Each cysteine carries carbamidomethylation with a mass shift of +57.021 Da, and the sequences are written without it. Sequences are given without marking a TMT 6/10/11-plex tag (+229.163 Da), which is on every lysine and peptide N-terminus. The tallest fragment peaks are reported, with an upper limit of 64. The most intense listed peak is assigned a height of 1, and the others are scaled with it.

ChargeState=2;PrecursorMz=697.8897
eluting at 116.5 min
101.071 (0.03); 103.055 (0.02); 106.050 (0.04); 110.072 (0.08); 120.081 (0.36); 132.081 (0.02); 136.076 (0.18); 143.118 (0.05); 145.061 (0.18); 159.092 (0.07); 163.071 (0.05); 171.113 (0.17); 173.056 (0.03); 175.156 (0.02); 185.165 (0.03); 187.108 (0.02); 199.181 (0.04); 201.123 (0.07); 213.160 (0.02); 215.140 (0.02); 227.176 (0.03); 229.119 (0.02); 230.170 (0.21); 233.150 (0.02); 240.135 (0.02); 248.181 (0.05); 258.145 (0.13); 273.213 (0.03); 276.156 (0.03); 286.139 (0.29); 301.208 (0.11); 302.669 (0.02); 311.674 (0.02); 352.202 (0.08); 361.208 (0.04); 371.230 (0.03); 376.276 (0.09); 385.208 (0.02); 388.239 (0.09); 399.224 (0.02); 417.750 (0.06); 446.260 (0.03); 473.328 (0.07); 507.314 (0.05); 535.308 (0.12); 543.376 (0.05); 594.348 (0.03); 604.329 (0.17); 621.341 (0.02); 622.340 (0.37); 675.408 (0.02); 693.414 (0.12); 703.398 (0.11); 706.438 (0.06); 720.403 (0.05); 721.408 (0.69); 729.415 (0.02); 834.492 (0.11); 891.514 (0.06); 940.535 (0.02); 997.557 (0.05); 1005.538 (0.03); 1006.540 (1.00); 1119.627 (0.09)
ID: ASFSVLGDILGS
Confidence: 99%
Formula: C60[13C]4H104N13[15N]O20; Monoisotopic mass: 1393.7656 Da; Precursor error: -0.5 ppm; Termini: one end was not made by the enzyme
Assigned peaks: 106.050 (y1); 120.081 (immonium F); 143.118 (internal LG-CO); 145.061 (y2-H2O); 163.071 (y2); 171.113 (internal LG); 173.056 (internal GD); 185.165 (internal VL-CO); 187.108 (internal SV); 199.181 (internal IL-CO); 201.123 (internal DI-CO); 213.160 (internal VL); 227.176 (internal IL); 229.119 (internal DI); 230.170 (tag ion); 258.145 (y3-H2O); 273.213 (a1); 276.156 (y3); 286.139 (internal LGD); 301.208 (b1); 371.230 (y4-H2O); 385.208 (internal VLGD); 388.239 (b2); 399.224 (internal LGDI); 507.314 (a3); 535.308 (b3); 594.348 (a4); 604.329 (b4-H2O); 622.340 (b4); 693.414 (a5); 703.398 (b5-H2O); 721.408 (b5); 834.492 (b6); 891.514 (b7); 1006.540 (b8); 1119.627 (b9)

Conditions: Organism(s): Bos taurus. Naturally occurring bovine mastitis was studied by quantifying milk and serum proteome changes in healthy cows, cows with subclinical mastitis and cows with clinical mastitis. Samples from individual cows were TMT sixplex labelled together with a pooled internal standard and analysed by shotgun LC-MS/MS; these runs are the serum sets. Sample conditions: material: serum. Proteolytic enzyme: trypsin. Instrument used: Q Exactive.